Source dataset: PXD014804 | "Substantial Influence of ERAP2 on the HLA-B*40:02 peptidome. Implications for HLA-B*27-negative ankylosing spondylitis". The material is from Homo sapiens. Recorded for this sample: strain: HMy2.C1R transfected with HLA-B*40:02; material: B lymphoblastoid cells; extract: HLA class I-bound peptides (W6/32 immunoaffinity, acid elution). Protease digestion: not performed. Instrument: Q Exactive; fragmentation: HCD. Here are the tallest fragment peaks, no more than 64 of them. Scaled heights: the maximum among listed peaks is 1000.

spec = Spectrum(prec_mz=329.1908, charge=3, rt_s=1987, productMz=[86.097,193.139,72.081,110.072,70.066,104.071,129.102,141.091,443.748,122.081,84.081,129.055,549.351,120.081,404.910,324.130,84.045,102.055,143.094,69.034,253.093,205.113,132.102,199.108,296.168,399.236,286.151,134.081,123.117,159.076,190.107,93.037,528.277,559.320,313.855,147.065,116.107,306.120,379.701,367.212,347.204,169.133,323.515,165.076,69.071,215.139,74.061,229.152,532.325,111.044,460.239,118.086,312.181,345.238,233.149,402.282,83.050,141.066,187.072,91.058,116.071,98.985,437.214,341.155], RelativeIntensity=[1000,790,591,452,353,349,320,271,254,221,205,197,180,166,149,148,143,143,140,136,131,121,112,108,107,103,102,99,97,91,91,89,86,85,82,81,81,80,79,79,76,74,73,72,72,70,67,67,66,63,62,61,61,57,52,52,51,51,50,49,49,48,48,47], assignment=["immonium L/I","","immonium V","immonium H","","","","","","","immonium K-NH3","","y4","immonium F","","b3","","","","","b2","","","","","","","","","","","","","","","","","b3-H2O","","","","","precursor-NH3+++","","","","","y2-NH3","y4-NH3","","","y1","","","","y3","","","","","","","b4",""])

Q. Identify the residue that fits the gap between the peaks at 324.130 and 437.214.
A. Here the gap is 113.084, a match for leucine or isoleucine (L/I) with its residue mass of 113.084.

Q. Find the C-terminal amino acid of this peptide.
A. V (valine).

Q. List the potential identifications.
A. HDAIFRKV (prob. 99%)

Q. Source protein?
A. Eukaryotic translation initiation factor 4 gamma 2 (EIF4G2, P78344), residues 74 to 81.

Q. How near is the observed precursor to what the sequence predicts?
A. theoretical_mz=329.1908; error=+0.1 ppm.

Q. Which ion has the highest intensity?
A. m/z 86.097 is due to immonium L/I, that is, the immonium ion of leucine or isoleucine.

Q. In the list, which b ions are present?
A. b2, b3 and b4.